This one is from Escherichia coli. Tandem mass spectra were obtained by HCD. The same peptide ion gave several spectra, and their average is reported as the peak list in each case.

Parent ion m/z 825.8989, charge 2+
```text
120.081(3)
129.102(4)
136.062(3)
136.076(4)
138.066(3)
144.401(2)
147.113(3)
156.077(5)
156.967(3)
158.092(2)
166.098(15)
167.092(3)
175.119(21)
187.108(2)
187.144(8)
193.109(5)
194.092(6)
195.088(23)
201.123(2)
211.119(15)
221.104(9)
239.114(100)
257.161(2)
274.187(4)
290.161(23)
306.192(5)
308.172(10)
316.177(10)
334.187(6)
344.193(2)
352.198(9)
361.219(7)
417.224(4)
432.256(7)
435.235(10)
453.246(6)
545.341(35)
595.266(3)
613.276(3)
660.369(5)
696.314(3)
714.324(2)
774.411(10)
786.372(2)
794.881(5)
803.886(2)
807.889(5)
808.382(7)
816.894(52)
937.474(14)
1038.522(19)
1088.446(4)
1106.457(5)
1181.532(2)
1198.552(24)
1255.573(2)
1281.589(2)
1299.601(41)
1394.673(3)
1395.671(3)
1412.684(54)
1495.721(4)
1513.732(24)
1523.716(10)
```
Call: HTLTC(+57.02)TYNDLASVR
Assignment confidence: 99%
Could also be: none
Molecular formula: C69H111N21O24S
Stretches of unproven order: none
Marked peaks: [(239.114, "b2"), (1412.684, "y12"), (816.894, "precursor-H2O^2+"), (1299.601, "y11"), (545.341, "y5"), (1513.732, "y13"), (1198.552, "y10"), (175.119, "y1"), (1038.522, "y9"), (211.119, "a2"), (937.474, "y8"), (774.411, "y7"), (435.235, "b4-H2O"), (221.104, "b2-H2O"), (352.198, "b3"), (361.219, "y3"), (432.256, "y4"), (334.187, "b3-H2O"), (453.246, "b4"), (1106.457, "b9"), (660.369, "y6"), (136.076, "immonium Y"), (1495.721, "y13-H2O"), (274.187, "y2"), (1088.446, "b9-H2O"), (1395.671, "y12-H2O isotope"), (1394.673, "y12-H2O"), (613.276, "b5"), (595.266, "b5-H2O"), (696.314, "b6-H2O"), (1281.589, "y11-H2O"), (158.092, "y1-NH3"), (344.193, "y3-NH3"), (1181.532, "y10-NH3"), (187.108, "int(SV)"), (714.324, "b6"), (257.161, "y2-NH3")]